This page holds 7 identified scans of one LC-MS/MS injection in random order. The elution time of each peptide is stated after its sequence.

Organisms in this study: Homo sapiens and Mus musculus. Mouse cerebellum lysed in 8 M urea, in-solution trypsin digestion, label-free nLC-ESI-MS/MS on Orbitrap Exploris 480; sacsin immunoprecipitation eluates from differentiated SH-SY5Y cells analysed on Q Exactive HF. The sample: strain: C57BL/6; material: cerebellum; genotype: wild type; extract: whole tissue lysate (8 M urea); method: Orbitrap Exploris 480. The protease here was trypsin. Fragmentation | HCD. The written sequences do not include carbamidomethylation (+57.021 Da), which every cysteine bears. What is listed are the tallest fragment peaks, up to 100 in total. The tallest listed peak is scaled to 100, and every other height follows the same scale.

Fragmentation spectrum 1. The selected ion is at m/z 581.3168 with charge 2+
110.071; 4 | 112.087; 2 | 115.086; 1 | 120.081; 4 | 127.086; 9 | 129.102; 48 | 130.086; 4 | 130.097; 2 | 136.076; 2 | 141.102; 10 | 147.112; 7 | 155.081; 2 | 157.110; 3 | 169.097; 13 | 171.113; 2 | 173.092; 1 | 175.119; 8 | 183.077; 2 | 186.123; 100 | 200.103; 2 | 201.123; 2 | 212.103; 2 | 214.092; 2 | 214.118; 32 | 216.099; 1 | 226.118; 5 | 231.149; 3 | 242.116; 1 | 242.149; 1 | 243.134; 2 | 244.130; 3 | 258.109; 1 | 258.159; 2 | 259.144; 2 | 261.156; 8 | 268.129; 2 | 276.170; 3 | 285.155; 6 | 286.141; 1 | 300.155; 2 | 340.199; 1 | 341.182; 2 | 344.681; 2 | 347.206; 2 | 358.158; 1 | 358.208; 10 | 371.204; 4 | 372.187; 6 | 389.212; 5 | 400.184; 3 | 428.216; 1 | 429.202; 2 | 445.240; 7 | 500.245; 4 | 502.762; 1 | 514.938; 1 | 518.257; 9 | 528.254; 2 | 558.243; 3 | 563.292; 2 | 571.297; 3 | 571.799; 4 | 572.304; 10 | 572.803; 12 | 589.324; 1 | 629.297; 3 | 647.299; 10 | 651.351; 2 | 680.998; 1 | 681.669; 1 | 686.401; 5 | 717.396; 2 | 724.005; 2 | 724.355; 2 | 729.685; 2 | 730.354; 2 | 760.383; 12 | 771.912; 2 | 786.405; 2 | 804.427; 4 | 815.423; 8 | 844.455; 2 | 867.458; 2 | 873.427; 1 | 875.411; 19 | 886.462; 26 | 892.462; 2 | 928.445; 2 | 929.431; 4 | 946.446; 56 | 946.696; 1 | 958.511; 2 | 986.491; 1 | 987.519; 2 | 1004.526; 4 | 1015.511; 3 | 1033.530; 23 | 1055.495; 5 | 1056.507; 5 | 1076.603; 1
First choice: KFAELQSPNK
ID confidence: firm
What each peak is:
imm. F: 120.081
y1-H2O: 129.102
y1-NH3: 130.086
y1: 147.112
y2-NH3: 244.130
b2-H2O: 258.159
b2-NH3: 259.144
y2: 261.156
b2: 276.170
y3-H2O: 340.199
y3-NH3: 341.182
b3: 347.206
y3: 358.208
y4-NH3: 428.216
y4: 445.240
prec-H2O++: 572.304
prec-NH3++: 572.803
b6: 717.396
b7-H2O: 786.405
b7: 804.427
y7: 815.423
y8: 886.462
a9: 987.519
b9: 1015.511
y9: 1033.530
Eluted at 21.2 min

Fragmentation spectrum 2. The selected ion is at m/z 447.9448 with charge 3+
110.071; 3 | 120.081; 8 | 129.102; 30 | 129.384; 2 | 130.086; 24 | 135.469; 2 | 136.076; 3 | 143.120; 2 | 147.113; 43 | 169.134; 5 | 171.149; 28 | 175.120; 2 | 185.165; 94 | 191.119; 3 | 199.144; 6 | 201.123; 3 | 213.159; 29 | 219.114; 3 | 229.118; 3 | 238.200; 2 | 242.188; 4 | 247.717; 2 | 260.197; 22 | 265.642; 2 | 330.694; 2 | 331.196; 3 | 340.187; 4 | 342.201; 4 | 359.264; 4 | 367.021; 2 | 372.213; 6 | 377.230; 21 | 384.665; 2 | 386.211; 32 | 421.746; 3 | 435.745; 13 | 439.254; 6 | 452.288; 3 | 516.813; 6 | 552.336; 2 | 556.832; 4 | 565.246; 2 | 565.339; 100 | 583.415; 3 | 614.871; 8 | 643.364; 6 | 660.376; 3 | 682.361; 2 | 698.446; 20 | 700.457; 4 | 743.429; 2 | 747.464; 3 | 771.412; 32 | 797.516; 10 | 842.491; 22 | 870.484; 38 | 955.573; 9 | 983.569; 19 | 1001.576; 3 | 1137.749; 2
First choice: IVPERFLQVLK
ID confidence: good
Alternative assignments: IVPERFQLVLK - speculative
What each peak is (best match):
imm. F: 120.081
y1-H2O: 129.102
y1-NH3: 130.086
y1: 147.113
a2: 185.165
b2: 213.159
y2-H2O: 242.188
y2: 260.197
y3: 359.264
y9+++: 377.230
b4: 439.254
y7++: 452.288
y8++: 516.813
y9-NH3++: 556.832
y9++: 565.339
y10++: 614.871
y6: 747.464
int PERFLQ: 771.412
a8: 955.573
b8: 983.569
Eluted at 55.4 min

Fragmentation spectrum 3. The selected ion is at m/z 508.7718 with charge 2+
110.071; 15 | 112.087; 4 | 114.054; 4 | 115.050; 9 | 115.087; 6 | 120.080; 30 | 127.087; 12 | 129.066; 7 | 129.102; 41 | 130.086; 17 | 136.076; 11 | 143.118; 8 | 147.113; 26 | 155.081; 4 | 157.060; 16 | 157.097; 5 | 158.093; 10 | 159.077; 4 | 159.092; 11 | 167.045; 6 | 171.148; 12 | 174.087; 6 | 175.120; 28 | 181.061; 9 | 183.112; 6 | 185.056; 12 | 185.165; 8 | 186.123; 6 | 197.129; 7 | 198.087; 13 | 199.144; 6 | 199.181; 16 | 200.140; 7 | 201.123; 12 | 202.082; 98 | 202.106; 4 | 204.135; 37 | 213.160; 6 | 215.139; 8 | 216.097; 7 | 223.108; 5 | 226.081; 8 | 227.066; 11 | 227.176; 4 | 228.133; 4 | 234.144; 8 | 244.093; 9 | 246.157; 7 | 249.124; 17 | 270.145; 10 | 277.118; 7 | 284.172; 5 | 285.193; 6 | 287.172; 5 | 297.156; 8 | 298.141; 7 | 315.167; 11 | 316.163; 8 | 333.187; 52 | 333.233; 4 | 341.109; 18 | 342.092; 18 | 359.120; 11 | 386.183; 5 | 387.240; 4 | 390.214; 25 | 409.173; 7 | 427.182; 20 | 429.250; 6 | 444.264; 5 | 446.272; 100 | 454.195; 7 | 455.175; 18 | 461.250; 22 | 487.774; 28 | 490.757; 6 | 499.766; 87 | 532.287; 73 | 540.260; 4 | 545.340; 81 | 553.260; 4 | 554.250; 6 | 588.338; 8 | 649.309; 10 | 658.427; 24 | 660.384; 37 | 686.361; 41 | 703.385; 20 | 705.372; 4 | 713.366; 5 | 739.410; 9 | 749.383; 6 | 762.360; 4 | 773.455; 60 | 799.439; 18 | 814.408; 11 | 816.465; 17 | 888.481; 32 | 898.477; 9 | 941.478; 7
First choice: QDDLVISAR
ID confidence: firm
What each peak is:
imm. R-NH3: 112.087
y1-NH3: 158.093
y1: 175.120
a2: 216.097
b2-H2O: 226.081
b2-NH3: 227.066
b2: 244.093
y2: 246.157
y3-NH3: 316.163
y3: 333.187
b3-H2O: 341.109
b3-NH3: 342.092
b3: 359.120
y4-NH3: 429.250
y4: 446.272
b4-H2O: 454.195
b4-NH3: 455.175
prec-H2O++: 499.766
y5: 545.340
b5-H2O: 553.260
b5-NH3: 554.250
y6: 658.427
y7: 773.455
y8: 888.481
Eluted at 30.4 min

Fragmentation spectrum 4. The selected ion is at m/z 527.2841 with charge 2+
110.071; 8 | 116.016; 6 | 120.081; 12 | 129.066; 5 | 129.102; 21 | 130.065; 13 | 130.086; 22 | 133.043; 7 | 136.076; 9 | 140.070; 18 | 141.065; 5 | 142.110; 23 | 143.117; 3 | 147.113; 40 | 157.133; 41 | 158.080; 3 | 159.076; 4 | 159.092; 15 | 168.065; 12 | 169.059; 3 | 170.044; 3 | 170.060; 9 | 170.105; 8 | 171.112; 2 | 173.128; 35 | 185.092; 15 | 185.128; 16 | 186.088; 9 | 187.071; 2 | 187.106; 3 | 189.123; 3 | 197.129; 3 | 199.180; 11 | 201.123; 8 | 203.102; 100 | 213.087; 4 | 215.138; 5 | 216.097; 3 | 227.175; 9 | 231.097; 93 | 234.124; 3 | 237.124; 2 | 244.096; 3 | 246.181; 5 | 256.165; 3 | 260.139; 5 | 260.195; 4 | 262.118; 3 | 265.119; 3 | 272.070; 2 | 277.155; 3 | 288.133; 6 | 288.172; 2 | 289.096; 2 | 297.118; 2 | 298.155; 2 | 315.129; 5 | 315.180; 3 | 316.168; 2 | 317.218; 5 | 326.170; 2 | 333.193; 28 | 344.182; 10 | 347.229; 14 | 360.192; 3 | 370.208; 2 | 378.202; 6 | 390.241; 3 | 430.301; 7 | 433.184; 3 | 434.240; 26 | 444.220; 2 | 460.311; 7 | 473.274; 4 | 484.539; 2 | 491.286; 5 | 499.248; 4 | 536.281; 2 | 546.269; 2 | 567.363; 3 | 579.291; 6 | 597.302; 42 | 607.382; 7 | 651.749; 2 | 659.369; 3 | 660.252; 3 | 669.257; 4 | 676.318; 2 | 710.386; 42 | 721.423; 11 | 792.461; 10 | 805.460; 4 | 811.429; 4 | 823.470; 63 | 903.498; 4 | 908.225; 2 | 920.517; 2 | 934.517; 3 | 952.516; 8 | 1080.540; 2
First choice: TEIIYTWK
ID confidence: firm
What each peak is:
y1-H2O: 129.102
y1-NH3: 130.086
imm. Y: 136.076
y1: 147.113
imm. W: 159.092
int II-CO: 199.180
a2: 203.102
b2-H2O: 213.087
int II: 227.175
b2: 231.097
int YT-CO: 237.124
int TW-CO: 260.139
int YT: 265.119
int IY: 277.155
int TW: 288.133
y2-H2O: 315.180
y2-NH3: 316.168
b3-H2O: 326.170
y2: 333.193
b3: 344.182
int IYT-H2O: 360.192
int IYT: 378.202
int IIY: 390.241
y3: 434.240
int IIYT: 491.286
y4-H2O: 579.291
y4: 597.302
y5: 710.386
y6-H2O: 805.460
y6: 823.470
y7: 952.516
Likely also present: AIANECQANFISIK, 3+, precursor 526.94. Ions: b2 185.128, b3 256.165, y2 260.195, y3 347.229, b4 370.208, y4 460.311, b5 499.248, y5 607.382, y6 721.423, y7 792.461, y8 920.517
Eluted at 46.2 min

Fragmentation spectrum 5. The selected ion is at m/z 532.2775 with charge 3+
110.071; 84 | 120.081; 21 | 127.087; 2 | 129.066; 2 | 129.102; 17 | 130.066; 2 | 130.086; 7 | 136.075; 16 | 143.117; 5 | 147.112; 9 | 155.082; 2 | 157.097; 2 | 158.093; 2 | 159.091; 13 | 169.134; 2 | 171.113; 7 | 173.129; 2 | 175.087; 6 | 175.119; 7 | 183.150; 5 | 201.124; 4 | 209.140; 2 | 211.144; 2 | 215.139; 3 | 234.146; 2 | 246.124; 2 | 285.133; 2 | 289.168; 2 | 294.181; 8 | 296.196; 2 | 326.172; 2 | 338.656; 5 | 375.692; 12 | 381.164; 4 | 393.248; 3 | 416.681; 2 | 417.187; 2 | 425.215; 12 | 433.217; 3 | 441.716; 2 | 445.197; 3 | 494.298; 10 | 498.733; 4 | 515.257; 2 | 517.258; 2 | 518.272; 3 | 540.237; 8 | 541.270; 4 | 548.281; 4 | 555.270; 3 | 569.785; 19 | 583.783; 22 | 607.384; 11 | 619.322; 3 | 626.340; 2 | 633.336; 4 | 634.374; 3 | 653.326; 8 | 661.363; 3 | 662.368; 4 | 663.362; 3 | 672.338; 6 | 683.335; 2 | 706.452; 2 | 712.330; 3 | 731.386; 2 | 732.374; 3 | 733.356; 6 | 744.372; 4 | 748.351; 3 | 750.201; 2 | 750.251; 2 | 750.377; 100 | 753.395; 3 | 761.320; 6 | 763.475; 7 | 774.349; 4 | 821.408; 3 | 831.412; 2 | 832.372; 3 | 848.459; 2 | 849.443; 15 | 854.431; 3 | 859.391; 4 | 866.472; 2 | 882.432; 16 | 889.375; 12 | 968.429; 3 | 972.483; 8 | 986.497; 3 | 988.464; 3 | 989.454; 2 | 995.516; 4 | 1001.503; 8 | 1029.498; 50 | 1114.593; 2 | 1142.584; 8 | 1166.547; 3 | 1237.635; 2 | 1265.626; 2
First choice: DPDRGYGAGVITVFK
ID confidence: firm
What each peak is:
imm. F: 120.081
y1-H2O: 129.102
y1-NH3: 130.086
imm. Y: 136.075
y1: 147.112
y2: 294.181
b7++: 381.164
y3: 393.248
b8++: 416.681
b9++: 445.197
y4: 494.298
y5: 607.384
y12++: 634.374
y6: 706.452
y14-H2O++: 731.386
b7: 761.320
y7: 763.475
b8: 832.372
b9: 889.375
b10: 988.464
Eluted at 50.8 min

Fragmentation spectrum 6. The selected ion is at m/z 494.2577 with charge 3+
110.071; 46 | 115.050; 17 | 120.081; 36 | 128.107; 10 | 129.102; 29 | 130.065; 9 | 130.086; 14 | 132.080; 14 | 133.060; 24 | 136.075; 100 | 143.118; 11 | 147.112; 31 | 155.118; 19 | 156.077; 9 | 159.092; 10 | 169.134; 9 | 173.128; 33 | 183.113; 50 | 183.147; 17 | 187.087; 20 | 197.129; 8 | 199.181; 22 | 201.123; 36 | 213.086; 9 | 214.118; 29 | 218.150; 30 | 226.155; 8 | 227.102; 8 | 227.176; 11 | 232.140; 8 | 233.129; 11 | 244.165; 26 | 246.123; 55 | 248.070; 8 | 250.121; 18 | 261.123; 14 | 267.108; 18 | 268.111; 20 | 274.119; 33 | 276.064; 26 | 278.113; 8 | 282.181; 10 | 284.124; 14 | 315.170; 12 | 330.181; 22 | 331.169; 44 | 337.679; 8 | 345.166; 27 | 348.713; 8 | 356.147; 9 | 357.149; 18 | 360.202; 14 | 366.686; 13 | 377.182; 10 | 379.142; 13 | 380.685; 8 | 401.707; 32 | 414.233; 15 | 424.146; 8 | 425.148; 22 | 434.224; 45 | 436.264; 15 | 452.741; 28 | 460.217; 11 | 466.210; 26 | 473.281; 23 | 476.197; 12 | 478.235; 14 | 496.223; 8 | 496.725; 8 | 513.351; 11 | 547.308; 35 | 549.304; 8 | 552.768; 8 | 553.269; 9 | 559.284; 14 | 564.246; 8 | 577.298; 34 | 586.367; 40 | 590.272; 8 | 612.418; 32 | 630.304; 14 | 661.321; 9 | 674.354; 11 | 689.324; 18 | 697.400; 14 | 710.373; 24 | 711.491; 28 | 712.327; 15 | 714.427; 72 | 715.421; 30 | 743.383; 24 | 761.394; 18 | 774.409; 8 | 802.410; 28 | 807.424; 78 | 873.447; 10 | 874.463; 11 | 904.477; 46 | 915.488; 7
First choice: VTVNYPPYISEAK
ID confidence: good
What each peak is:
y1-H2O: 129.102
y1-NH3: 130.086
imm. Y: 136.075
y1: 147.112
a2: 173.128
b2-H2O: 183.113
b2: 201.123
y2: 218.150
b3-H2O: 282.181
int VNY: 377.182
b4: 414.233
y4: 434.224
y8++: 452.741
y5: 547.308
a5: 549.304
b5-H2O: 559.284
b5: 577.298
int PYISEA: 661.321
b6: 674.354
y6: 710.373
y7: 807.424
y8: 904.477
Eluted at 45.6 min

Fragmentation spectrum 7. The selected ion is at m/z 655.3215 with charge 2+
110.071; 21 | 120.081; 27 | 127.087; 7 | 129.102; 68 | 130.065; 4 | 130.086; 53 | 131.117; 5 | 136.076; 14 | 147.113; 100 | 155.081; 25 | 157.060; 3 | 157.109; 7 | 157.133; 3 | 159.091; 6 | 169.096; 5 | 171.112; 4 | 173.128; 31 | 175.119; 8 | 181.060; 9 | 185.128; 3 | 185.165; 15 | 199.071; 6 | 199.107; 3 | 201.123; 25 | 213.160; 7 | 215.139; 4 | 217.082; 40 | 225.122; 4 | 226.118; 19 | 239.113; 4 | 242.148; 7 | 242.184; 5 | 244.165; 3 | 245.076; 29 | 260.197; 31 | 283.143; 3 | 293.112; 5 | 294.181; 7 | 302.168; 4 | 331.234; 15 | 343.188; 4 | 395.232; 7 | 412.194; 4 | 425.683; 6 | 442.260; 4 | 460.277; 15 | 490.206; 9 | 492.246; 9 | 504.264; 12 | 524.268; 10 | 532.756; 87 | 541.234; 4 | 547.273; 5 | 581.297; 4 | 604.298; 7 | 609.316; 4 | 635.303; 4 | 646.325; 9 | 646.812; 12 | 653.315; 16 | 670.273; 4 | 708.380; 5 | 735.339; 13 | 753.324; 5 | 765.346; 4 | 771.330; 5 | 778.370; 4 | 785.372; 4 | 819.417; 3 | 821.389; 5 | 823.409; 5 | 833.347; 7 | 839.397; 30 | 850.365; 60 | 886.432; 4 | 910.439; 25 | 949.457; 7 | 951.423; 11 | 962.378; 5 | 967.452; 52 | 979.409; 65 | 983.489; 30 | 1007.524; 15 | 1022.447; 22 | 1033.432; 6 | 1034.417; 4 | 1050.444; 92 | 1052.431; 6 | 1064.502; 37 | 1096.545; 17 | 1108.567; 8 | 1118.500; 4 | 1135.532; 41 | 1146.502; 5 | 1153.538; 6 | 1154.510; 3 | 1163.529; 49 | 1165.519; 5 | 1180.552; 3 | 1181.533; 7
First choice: RWGFGMDEALK
ID confidence: firm
What each peak is:
imm. F: 120.081
y1-H2O: 129.102
y1-NH3: 130.086
y1: 147.113
int AL-CO: 157.133
imm. W: 159.091
int AL: 185.128
y2-H2O: 242.184
y2: 260.197
y3: 331.234
b2: 343.188
b7++: 425.683
y4: 460.277
b8++: 490.206
b4: 547.273
b5: 604.298
prec-NH3++: 646.812
b6: 735.339
b7: 850.365
y8: 910.439
b8-NH3: 962.378
y9: 967.452
b8: 979.409
a9: 1022.447
b9: 1050.444
y10-H2O: 1135.532
b10-NH3: 1146.502
y10: 1153.538
b10: 1163.529
Likely also present: DEPGAWEETFK, 2+, precursor 654.79. Ions: b2 245.076, y2 294.181, y3 395.232, y4 524.268, y5 653.315, y6 839.397, y9 1064.502
Eluted at 48.3 min